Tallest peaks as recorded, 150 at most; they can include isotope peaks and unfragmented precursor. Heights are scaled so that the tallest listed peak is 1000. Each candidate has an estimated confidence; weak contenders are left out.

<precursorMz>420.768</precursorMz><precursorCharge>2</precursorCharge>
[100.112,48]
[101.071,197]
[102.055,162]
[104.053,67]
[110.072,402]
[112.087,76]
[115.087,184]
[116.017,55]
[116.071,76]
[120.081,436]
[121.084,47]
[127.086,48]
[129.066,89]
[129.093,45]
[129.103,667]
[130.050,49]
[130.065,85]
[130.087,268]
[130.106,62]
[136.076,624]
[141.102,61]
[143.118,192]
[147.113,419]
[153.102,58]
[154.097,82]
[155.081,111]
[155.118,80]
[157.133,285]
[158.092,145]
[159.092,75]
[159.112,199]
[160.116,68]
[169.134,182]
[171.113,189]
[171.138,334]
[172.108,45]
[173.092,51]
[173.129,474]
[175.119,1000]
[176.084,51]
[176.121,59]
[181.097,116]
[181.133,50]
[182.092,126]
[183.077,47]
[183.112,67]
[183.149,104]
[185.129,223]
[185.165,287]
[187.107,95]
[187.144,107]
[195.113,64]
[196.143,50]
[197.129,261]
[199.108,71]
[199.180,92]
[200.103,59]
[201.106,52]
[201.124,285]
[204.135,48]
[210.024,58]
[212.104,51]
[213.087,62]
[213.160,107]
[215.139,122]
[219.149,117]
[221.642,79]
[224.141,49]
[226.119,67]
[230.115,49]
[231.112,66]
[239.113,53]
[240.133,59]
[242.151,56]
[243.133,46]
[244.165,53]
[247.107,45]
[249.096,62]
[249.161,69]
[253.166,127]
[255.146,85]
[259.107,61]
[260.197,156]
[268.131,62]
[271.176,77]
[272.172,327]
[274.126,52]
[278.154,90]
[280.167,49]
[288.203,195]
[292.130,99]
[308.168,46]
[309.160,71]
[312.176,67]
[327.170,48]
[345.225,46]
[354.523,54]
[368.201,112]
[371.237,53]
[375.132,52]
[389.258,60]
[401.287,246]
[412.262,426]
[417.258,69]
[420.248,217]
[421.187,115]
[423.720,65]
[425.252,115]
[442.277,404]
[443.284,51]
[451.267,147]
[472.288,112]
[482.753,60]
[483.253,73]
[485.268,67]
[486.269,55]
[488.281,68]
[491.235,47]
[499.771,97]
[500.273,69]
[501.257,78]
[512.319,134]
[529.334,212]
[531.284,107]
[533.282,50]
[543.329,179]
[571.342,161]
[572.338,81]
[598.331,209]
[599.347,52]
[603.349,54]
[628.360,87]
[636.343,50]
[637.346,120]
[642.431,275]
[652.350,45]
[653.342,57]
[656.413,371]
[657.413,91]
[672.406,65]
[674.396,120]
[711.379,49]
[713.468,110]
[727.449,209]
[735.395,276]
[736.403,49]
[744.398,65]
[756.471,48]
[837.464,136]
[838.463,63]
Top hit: LALTPGIR (confidence 0.99)
Mods: none
Molecular formula: C38H69N11O10
Bonds covered: 7 of 7
Protein match: Sulfate transporter CysZ (cysZ, Q9KTD3)
Residues: 18-25
Observed mass: 839.521 Da
Residues whose order the peaks leave open: none
Peak assignments:
175.12 → y1
442.28 → y4
656.41 → y6
157.13 → a2
185.13 → b2
727.45 → y7
288.20 → y2
543.33 → y5
158.09 → y1-NH3
425.25 → y4-NH3
657.41 → y6 isotope
221.64 → y4 2+
271.18 → y2-NH3
112.09 → immonium R-NH3
176.12 → y1 isotope
443.28 → y4 isotope
345.23 → y3

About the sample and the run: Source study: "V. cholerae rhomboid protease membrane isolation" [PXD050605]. Sample: Vibrio cholerae O1 biovar El Tor str. N16961. Sample conditions: strain: N16961; material: membrane fraction; fraction: gel band 10. Digest: trypsin. Instrument used: Orbitrap Fusion Lumos.